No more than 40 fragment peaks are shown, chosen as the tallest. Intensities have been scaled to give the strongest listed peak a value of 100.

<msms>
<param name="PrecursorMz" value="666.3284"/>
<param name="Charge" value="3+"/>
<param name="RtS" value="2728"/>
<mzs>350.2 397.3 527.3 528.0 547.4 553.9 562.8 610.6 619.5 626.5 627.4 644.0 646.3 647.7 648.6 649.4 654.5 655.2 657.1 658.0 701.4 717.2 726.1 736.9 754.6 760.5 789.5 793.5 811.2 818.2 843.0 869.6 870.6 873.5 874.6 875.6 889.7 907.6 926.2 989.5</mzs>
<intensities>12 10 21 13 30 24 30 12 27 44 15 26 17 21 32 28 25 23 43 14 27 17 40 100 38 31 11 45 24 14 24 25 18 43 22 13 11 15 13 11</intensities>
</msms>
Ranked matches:
#1 KSM[Oxidation]PGMM[Oxidation]ETVLNVGLTEK (confidence 40%)
#2 KSM[Oxidation]PGM[Oxidation]METVLNVGLTEK (confidence 30%)
#3 KSMPGM[Oxidation]M[Oxidation]ETVLNVGLTEK (confidence 25%)
These differ only in where the modification sits.
Observed mass: 1995.963 Da
Interpreted peaks for the leading candidate: 873.5 = y(8), 726.1 = b(13)(2+), 754.6 = b(14)(2+), 760.5 = y(7), 562.8 = b(10)(2+), 547.4 = y(5), 619.5 = b(11)(2+), 811.2 = b(15)(2+), 553.9 = b(10)-H2O(2+), 874.6 = y(8)+i, 646.3 = y(6), 818.2 = y(15)(2+), 926.2 = b(17)(2+) or y(17)-H2O(2+), 610.6 = b(11)-H2O(2+)

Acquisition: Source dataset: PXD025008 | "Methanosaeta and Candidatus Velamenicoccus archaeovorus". The sample: run type: fraction series; organism: Methanosaeta and Candidatus Velamenicoccus archaeovorus (enrichment culture); material: cells; medium: methanogenic medium with limonene as carbon source; extract: 10 000 S pellet (10kS cells); fraction: gel slice 01. Proteolytic enzyme: trypsin. Which instrument and fragmentation? LTQ Orbitrap Velos and CID. Fragment tolerance: 0.5 m/z.